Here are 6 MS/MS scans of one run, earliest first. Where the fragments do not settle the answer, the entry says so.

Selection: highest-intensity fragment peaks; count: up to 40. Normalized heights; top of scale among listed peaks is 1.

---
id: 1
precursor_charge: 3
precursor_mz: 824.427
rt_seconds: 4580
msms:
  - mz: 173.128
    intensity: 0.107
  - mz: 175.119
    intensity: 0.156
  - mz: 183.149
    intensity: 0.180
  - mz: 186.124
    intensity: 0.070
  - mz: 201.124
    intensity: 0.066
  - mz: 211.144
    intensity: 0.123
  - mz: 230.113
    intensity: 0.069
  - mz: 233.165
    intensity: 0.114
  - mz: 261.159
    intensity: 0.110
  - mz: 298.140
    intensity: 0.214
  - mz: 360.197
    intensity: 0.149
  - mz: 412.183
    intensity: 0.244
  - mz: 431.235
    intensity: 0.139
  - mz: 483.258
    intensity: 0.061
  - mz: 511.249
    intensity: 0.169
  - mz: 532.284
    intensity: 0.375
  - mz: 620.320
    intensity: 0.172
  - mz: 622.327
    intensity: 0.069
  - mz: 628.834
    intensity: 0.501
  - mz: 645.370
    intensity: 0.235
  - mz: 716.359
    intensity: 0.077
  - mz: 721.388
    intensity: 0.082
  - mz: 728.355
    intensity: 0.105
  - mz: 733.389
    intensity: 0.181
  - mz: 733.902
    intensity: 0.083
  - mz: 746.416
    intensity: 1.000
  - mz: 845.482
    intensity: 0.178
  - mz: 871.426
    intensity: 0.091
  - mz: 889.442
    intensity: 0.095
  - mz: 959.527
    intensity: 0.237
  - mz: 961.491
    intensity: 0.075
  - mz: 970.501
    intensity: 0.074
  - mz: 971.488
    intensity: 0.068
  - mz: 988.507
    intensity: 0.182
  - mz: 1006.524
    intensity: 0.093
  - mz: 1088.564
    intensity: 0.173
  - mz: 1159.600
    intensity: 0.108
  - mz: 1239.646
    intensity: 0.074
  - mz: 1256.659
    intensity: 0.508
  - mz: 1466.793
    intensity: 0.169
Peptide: LFPDSLFPADSEHNKLKASQAR
Estimated probability: 0.60
Fragment matches: y1 175.119 | y5 532.284 | b2 261.159 | b9 988.507 | b17 2+ 970.501 | b17-H2O 2+ 961.491 | a2 233.165

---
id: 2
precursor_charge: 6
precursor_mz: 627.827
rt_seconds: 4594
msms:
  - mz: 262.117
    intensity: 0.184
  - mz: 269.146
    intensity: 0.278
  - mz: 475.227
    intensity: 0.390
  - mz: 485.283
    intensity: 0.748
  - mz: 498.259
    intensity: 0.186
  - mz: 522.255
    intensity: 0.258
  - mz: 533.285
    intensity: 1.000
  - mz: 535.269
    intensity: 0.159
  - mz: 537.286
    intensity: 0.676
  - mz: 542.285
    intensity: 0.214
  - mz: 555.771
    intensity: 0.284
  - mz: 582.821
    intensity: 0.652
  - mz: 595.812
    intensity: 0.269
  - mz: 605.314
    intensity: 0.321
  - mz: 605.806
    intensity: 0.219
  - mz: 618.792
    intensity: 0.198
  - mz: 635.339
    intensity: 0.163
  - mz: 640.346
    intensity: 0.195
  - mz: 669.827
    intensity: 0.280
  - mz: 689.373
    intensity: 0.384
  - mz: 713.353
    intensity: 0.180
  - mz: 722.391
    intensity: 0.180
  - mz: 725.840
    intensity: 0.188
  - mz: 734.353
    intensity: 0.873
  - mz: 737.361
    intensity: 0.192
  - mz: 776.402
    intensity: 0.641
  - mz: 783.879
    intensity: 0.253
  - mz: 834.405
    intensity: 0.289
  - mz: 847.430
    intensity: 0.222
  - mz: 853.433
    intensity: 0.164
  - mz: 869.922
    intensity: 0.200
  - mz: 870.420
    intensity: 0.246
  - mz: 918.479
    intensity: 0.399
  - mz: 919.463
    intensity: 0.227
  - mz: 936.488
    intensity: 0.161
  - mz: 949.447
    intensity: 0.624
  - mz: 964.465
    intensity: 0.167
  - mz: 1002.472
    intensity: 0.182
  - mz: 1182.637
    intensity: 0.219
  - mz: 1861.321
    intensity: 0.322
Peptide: MRPHIFTLSVPFPTPLEAEIAHGSLAPDAEPHQR
Estimated probability: 0.90
Fragment matches: y4 537.286 | y4 2+ 269.146 | y6 737.361 | y8 949.447 | y8 2+ 475.227 | y18 2+ 964.465 | y20 3+ 713.353 | b4 522.255 | b5 635.339 | b9 2+ 542.285 | b10 1182.637 | b11 2+ 640.346 | y9-H2O 1002.472 | y14-H2O 2+ 734.353 | b9-H2O 2+ 533.285 | b10-H2O 2+ 582.821

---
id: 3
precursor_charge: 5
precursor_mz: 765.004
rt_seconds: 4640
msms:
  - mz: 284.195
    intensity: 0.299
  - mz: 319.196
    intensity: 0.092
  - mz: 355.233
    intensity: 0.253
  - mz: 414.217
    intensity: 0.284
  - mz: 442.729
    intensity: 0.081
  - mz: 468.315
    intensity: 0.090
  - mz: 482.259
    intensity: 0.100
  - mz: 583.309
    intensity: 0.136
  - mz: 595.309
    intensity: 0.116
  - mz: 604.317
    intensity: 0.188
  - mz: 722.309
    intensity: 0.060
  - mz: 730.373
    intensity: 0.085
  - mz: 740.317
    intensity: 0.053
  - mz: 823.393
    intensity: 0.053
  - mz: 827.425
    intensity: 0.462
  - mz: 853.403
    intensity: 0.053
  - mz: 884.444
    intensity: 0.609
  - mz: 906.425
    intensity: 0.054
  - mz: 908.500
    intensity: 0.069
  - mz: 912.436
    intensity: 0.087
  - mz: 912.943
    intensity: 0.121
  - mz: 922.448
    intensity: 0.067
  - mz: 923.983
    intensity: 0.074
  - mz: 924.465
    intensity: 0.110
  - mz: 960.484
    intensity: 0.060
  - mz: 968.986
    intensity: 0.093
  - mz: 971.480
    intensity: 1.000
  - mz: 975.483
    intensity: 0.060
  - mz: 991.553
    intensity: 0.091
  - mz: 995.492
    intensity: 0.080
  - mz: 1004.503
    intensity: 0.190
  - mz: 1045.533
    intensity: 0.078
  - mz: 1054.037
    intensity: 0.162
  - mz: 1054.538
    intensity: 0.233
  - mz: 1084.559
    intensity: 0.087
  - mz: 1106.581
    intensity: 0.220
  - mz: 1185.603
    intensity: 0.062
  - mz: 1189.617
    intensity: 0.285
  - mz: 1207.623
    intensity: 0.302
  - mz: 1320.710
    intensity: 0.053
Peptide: VGTETVRAPGSLVISAYAVCPDITATVTPDLKHPEGR
Estimated probability: 0.60
Fragment matches: y17 2+ 923.983 | y18 2+ 975.483
Apparently also in the isolation window: ALVAIGTHDLDTLSGPFTYTAK [z=3] - b3 284.195 | y3 319.196 | b4 355.233 | b5 468.315 | y4 482.259 | y5 583.309 | y6 730.373 | y7 827.425 | y9 971.480 | b10 991.553 | b11 1106.581 | b13 1320.710

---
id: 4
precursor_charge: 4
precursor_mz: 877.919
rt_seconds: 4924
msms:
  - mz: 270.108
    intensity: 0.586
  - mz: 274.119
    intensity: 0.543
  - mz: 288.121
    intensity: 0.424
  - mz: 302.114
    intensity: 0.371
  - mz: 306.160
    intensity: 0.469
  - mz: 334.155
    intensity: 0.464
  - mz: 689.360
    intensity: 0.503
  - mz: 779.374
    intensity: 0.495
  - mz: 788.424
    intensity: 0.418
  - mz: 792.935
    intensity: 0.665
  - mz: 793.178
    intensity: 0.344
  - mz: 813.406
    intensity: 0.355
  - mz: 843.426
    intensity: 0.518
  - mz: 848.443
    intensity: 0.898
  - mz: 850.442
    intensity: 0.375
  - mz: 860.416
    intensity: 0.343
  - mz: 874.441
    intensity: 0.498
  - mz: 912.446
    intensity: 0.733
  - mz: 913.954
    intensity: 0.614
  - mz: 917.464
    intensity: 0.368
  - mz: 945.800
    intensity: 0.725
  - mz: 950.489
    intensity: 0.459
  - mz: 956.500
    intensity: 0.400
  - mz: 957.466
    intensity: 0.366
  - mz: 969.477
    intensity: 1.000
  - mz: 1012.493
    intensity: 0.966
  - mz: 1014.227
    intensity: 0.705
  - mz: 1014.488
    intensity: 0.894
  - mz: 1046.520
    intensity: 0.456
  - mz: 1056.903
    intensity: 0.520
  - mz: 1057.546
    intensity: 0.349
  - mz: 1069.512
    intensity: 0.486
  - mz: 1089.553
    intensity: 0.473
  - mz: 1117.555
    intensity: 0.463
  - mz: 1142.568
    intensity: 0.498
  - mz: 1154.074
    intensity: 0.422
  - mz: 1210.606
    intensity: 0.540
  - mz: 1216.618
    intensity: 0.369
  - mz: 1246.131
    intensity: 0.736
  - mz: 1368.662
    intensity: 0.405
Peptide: ATDWEATNEAIEEQVARESYLQWLRDQEK
Estimated probability: 0.90
Fragment matches: y6 788.424 | y17 2+ 1089.553 | y18 2+ 1154.074 | y19 2+ 1210.606 | y20 2+ 1246.131 | y23 3+ 945.800 | y24 3+ 969.477 | y25 3+ 1012.493 | b3 288.121 | y7-H2O 956.500 | y7-NH3 957.466 | b3-H2O 270.108

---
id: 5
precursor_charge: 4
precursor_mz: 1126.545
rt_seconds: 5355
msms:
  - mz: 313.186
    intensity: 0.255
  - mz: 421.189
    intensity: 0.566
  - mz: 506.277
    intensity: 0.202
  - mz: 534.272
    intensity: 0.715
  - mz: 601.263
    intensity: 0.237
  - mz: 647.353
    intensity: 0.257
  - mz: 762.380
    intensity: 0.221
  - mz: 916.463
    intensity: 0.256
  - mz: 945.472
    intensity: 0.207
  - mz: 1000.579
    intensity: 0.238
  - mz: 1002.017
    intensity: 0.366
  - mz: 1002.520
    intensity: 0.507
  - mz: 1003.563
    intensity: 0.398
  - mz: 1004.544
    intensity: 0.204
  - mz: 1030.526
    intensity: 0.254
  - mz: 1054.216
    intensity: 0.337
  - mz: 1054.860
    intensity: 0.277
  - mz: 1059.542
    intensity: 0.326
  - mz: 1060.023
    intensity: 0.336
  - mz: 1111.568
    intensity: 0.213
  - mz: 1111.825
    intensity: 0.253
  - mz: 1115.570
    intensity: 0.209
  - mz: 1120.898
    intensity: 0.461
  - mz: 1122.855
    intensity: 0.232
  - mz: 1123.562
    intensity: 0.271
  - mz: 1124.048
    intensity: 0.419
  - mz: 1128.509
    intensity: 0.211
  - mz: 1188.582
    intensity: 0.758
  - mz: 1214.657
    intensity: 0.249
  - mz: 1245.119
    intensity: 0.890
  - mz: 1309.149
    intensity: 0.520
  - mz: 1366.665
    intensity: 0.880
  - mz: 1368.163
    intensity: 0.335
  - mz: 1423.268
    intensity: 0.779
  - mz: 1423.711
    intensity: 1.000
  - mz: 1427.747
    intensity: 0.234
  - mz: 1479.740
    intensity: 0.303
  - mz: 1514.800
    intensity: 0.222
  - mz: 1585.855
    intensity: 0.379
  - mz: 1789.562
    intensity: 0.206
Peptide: AIQIKEQLLGQEDYEVALSVGHLASLYNYDM(+15.99)NQYENAEK
Estimated probability: 0.60
Fragment matches: b3 313.186

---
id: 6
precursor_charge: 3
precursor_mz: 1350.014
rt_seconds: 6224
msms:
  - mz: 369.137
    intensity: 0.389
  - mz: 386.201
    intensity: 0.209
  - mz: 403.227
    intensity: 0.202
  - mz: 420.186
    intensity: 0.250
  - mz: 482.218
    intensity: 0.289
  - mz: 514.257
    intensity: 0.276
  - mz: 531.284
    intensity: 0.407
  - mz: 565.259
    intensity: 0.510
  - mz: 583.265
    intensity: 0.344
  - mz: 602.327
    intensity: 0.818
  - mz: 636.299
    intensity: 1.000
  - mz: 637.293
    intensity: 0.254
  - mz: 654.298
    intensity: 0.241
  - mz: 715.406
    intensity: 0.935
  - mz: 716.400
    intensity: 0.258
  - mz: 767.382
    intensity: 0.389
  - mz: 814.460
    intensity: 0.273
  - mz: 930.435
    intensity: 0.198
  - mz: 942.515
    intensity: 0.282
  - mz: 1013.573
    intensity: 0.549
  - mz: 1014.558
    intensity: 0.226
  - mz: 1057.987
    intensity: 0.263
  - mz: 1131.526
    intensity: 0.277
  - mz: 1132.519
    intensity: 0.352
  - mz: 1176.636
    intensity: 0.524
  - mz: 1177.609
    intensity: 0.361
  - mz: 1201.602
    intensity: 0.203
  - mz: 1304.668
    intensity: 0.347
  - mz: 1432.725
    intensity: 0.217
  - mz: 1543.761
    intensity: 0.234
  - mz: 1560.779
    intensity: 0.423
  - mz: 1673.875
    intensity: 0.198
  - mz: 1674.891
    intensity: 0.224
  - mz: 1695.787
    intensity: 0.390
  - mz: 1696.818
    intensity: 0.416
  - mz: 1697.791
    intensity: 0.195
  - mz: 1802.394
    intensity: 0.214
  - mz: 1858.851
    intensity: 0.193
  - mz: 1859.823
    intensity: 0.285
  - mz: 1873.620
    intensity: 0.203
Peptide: (-17.03)-QQELTALYQMQHLQYQQFLIQQQYAQVLAQQQK
Estimated probability: 0.99
Fragment matches: y3 403.227 | y4 531.284 | y5 602.327 | y6 715.406 | y7 814.460 | y8 942.515 | y9 1013.573 | y10 1176.636 | y11 1304.668 | y12 1432.725 | y13 1560.779 | y14 1673.875 | b3 369.137 | b4 482.218 | b5 583.265 | b6 654.298 | b7 767.382 | b8 930.435 | b14 1695.787 | b15 1858.851 | b17 2+ 1057.987 | b18 2+ 1131.526 | y3-NH3 386.201 | y4-NH3 514.257 | y13-NH3 1543.761 | b5-H2O 565.259 | b6-H2O 636.299 | internal QYQ 420.186 | y14 isotope 1674.891

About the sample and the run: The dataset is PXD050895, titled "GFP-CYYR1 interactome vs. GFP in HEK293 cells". The origin of the sample is Homo sapiens. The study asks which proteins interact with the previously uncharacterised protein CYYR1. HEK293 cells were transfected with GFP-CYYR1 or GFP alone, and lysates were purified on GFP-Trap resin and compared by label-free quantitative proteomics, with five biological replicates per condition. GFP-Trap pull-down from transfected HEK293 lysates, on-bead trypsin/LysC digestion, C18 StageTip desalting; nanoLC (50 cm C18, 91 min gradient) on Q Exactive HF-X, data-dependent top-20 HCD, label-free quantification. Sample details: strain: HEK293; material: cell lysate; extract: GFP-Trap affinity pull-down. Digest: trypsin. Peptides were fragmented with HCD and the spectra were recorded on Q Exactive HF-X.